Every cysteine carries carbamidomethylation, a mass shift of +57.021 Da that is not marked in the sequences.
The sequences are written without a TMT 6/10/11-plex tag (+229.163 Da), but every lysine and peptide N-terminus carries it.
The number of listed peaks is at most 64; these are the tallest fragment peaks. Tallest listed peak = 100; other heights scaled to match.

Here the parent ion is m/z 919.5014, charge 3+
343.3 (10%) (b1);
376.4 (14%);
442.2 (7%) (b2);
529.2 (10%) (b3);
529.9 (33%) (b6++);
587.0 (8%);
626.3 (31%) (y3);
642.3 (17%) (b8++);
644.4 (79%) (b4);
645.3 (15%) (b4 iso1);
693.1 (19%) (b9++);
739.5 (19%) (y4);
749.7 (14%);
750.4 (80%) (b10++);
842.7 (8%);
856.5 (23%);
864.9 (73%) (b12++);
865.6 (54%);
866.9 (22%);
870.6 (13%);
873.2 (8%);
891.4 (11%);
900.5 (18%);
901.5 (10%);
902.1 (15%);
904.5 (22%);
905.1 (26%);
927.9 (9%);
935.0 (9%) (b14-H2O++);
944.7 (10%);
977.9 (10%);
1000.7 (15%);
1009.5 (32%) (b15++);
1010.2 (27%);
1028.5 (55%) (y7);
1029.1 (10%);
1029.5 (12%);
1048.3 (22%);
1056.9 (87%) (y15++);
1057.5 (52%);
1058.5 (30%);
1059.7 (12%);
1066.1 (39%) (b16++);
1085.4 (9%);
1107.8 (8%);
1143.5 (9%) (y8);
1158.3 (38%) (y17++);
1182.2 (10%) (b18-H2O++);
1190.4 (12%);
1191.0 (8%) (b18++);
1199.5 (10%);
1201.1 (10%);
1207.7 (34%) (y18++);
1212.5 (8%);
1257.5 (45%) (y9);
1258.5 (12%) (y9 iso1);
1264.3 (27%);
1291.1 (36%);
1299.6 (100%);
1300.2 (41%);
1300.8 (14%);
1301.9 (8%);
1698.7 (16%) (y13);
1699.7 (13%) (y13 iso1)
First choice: IVSDGKPQTDNDTGMISYK (0.99)
Mods: only the fixed ones | Error: +5.5 ppm | Protein match: Uncharacterized lipoprotein YgdI (ygdI, P65292) | Residues: 35-53 | Measured neutral mass: 2755.482 Da | Order not fixed by the main ion series: G5-K6, P7-Q8, T13-M15, S17-Y18

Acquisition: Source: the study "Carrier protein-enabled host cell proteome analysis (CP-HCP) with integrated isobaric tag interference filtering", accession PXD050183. This sample is of Escherichia coli origin. Recorded for this sample: strain: DH5-alpha; material: cell lysate digest; medium: LB broth. The enzyme used for digestion was trypsin. Fragmentation by CID; spectra measured on Orbitrap Fusion. Low-resolution MS/MS; allow 0.5 m/z on fragment masses.